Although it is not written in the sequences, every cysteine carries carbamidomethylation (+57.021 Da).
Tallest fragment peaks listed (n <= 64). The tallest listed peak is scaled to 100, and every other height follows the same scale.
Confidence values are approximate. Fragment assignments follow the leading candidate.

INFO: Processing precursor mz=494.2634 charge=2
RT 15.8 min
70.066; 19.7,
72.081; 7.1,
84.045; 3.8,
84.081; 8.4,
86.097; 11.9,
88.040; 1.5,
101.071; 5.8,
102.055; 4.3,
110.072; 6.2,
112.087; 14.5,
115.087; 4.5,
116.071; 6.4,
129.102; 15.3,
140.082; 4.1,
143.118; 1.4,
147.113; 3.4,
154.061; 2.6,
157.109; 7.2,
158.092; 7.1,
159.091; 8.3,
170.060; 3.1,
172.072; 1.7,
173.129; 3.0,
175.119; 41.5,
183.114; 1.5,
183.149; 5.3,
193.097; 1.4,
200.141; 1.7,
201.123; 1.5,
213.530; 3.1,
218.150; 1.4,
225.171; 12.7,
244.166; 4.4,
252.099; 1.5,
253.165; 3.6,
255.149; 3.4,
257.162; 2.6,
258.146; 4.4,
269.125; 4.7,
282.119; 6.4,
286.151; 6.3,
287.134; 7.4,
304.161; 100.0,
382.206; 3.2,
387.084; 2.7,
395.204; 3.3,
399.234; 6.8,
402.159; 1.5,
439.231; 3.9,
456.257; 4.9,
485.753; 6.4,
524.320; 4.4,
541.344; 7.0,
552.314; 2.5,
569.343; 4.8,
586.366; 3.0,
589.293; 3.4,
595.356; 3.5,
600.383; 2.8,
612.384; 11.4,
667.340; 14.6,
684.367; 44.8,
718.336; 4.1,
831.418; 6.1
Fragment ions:
y1 175.119
y2 304.161
y5 589.293
y6 718.336
y7 831.418
b3 399.234
b4 456.257
b5 569.343
b6 684.367
y1-H2O 157.109
y1-NH3 158.092
y2-H2O 286.151
y2-NH3 287.134
y3-NH3 402.159
b2-NH3 253.165
b3-NH3 382.206
b4-NH3 439.231
b5-NH3 552.314
b6-NH3 667.340
a5 541.344
prec-NH3++ 485.753
imm. E-H2O 84.045
imm. L/I 86.097
imm. D 88.040
imm. E 102.055
imm. R-NH3 112.087
ID: RIEGIDER (99%)
Mods: none
Bonds covered: 7 of 7
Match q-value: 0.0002
Protein match: Peptide chain release factor 3 (prfC, A0A1I7NT30)
Location: 224-231
Order not shown by the fragments: none

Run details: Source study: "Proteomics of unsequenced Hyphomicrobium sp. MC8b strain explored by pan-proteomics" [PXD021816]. Organism: Hyphomicrobium sp. MC8b. Conditions of this sample: strain: MC8b; material: cells; medium: mineral minimal medium; time: exponential phase; genome: PRJEB40967. The digestion used trypsin. The mass spectrometer was Q Exactive HF.